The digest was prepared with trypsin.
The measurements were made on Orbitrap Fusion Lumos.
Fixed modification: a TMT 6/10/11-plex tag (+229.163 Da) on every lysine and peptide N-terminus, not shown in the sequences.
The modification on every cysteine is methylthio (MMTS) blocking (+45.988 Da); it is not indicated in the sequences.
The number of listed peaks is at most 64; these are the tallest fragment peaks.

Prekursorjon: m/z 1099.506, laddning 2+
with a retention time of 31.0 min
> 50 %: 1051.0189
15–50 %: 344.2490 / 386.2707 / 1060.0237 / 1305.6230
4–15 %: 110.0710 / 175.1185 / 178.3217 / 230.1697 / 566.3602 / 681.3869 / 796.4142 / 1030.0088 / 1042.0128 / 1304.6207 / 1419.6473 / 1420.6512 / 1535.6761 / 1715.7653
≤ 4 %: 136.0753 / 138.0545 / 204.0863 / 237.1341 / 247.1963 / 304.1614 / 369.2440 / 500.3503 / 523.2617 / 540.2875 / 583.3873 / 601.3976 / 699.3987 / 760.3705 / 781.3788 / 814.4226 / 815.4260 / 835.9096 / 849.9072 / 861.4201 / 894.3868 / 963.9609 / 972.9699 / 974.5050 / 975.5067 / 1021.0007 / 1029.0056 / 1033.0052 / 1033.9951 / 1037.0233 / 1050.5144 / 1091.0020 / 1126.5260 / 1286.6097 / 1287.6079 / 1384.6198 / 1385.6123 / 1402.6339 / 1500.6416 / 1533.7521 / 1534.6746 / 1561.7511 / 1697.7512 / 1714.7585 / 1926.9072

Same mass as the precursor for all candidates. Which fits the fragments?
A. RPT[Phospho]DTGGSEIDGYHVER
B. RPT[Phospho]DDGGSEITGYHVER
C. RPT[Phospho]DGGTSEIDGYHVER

Candidate B. Count the b and y ions that match: 7 for A, 11 for B and 8 for C.

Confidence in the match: near certain, 99%
Matched peaks:
Imm-H: 110.0710
Imm-Y: 136.0753
y1: 175.1185
intact tag: 230.1697
y2: 304.1614
b1: 386.2707
y4-NH3: 523.2617
y4: 540.2875
b3-H3PO4: 566.3602
b4-H3PO4: 681.3869
y6: 760.3705
b5-H3PO4: 796.4142
y7: 861.4201
b5: 894.3868
y8: 974.5050
prec-H3PO4²⁺: 1050.5144
prec-NH3²⁺: 1091.0020
b9-H3PO4: 1126.5260
y12-H2O: 1286.6097
y12: 1304.6207
y12 isotope: 1305.6230
y13: 1419.6473
y14: 1534.6746
y16-H3PO4: 1714.7585